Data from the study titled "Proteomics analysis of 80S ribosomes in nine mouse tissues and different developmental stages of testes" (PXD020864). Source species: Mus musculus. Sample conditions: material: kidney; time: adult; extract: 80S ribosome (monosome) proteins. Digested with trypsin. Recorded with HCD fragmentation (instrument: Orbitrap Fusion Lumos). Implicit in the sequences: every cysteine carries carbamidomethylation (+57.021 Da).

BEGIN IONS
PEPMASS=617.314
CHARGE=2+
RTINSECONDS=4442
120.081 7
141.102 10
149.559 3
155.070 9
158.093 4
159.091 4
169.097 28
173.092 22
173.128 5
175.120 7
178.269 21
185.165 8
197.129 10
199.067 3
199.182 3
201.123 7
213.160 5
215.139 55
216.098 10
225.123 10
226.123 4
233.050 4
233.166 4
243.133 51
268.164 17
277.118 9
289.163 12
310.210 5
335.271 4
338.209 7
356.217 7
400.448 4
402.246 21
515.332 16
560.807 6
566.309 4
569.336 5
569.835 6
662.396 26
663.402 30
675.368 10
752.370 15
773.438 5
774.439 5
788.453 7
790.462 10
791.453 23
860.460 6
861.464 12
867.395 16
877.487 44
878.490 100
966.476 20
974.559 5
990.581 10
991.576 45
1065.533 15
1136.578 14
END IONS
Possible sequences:
#1 PAVVDGEFFPR (confidence 0.99)
PTMs: none | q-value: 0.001 | Observed mass: 1232.613 Da
Explained peaks: 175.120 [y1], 566.309 [y4], 752.370 [y6], 867.395 [y7], 966.476 [y8], 1065.533 [y9], 1136.578 [y10], 169.097 [b2], 268.164 [b3], 158.093 [y1-17], 141.102 [a2], 120.081 [Imm-F]